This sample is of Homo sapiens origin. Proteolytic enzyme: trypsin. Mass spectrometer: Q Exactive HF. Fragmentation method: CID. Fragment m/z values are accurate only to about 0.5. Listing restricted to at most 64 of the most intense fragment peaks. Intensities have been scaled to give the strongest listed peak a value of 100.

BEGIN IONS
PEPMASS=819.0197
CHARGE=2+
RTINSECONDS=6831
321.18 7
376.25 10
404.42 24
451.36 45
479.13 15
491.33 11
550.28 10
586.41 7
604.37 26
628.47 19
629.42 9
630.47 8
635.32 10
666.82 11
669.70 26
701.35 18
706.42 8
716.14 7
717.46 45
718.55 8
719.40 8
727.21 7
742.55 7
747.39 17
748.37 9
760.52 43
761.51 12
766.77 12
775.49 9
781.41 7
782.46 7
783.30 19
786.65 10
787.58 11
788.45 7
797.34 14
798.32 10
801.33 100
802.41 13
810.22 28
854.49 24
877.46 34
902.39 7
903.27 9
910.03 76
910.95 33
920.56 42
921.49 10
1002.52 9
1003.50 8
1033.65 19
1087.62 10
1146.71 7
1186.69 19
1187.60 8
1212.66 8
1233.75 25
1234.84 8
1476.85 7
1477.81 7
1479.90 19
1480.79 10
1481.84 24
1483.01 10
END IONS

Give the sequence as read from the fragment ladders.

Precursor m/z 819.0197 at 2+ works out to 1636.025 Da neutral mass.

The y ions, taken from the C-terminus, build up from water plus a proton (19.018):
y1 451.36: +432.34 = K(+304.21)
y2 550.28: +98.92 = V
y4 760.52: +210.24 = a gap that fits L/I + P (order open)
y5 920.56: +160.04 = C(+57.02)
y6 1033.65: +113.09 = L/I
y7 1146.71: +113.06 = L/I
y8 1233.75: +87.04 = S
MH+ exceeds the last y ion by 403.28, corresponding to V with the terminal +304.21

Take a proton (1.007) as the start and read the b series from the N-terminus:
b1 404.42: +403.41 = V with the terminal +304.21
b2 491.33: +86.91 = S
b3 604.37: +113.04 = L/I
b4 717.46: +113.09 = L/I
b5 877.46: +160.00 = C(+57.02)
b7 1087.62: +210.16 = a gap that fits L/I + P (order open)
b8 1186.69: +99.07 = V
End of the b ladder to MH+ - H2O: 432.33 = K(+304.21)

From these steps alone: (tmtpro)-VSLLC(cam)<gap 210.16>VK(tmtpro). Leu and Ile weigh the same, so both are written L.

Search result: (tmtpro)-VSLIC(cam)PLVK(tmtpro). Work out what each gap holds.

210.16 = PL (calculated 210.137)
Calculated mass 1636.024 Da; observed 1636.025 Da.

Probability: 99%
Fragment ions: 451.36: y1, 550.28: y2, 760.52: y4, 920.56: y5, 1033.65: y6, 1146.71: y7, 1233.75: y8, 404.42: b1, 491.33: b2, 604.37: b3, 717.46: b4, 877.46: b5, 1087.62: b7, 1186.69: b8, 742.55: y4-18, 586.41: b3-18, 376.25: a1, 810.22: precursor-18^2, 718.55: b4 isotope, 761.51: y4 isotope, 921.49: y5 isotope, 1187.60: b8 isotope, 1234.84: y8 isotope